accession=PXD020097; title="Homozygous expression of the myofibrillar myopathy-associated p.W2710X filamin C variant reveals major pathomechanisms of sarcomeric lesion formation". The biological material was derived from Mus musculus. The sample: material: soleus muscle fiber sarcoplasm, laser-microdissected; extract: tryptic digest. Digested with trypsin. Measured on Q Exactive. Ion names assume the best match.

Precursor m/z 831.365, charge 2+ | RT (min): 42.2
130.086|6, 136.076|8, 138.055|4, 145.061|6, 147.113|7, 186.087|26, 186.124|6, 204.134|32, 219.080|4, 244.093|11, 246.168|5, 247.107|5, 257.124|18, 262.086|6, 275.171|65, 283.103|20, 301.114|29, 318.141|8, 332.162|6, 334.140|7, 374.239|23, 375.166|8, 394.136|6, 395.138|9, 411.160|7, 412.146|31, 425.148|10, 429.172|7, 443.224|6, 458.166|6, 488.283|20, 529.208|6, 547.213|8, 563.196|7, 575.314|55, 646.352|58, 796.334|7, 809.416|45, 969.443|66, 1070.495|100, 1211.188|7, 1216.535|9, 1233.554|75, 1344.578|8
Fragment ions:
147.113  y1 +K
204.134  y2 +G
275.171  y3 +A
374.239  y4 +V
488.283  y5 +N
575.314  y6 +S
646.352  y7 +A
809.416  y8 +Y
969.443  y9 +C[Carbamidomethyl]
1070.495  y10 +T
1233.554  y11 +Y
244.093  b3 +GDA
301.114  b4 +G
429.172  b5 +Q
130.086  y1-NH3
186.124  y2-H2O
1216.535  y11-NH3
1344.578  y12-NH3
283.103  b4-H2O
411.160  b5-H2O
412.146  b5-NH3
145.061  a2
186.087  int GQ
257.124  int AGQ
262.086  int TC[Carbamidomethyl]
395.138  int C[Carbamidomethyl]YA
425.148  int YTC[Carbamidomethyl]
136.076  immonium Y
Match: GDAGQYTC[Carbamidomethyl]YASNVAGK, probability 99%
Mods: carbamidomethylation on C8
Molecular formula: C69H104N20O26S
Monoisotopic mass: 1660.7151 Da
Matched intensity: 88%
Bonds covered: 13 of 15
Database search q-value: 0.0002
Protein's organism: Mus musculus
Observed mass: 1660.715 Da
Stretches of unproven order: G1-A3